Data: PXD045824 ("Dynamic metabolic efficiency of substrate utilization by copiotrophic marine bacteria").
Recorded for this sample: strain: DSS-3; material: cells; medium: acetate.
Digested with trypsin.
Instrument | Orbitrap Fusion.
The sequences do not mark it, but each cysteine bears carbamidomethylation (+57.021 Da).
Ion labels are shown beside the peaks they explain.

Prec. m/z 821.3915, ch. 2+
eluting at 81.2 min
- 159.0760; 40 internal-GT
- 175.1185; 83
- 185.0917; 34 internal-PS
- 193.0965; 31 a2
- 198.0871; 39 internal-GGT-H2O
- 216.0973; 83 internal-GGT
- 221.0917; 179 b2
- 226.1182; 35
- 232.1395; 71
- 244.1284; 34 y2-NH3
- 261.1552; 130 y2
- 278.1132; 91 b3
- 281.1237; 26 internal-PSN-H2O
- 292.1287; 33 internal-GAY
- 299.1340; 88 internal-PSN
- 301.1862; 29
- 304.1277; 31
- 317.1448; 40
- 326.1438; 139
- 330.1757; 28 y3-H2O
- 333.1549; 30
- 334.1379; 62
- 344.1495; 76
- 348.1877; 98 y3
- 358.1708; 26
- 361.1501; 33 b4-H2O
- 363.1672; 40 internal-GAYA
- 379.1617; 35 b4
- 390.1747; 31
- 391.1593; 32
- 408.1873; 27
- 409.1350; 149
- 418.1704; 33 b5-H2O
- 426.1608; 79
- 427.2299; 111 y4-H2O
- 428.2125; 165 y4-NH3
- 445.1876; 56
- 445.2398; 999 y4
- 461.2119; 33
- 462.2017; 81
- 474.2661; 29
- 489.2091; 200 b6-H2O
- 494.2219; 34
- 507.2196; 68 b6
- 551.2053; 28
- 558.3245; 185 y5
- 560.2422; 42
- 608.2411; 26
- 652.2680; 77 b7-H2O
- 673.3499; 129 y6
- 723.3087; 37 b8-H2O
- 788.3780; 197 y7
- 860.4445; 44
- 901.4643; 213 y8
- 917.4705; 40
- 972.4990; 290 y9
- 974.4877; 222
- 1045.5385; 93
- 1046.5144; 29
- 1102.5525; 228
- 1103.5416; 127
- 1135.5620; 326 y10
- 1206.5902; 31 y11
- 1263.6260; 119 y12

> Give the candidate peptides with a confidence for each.
YGGTGAYALDDLPSNK
Confidence: 99%

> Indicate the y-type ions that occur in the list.
y2, y3, y4, y5, y6, y7, y8, y9, y10, y11 and y12.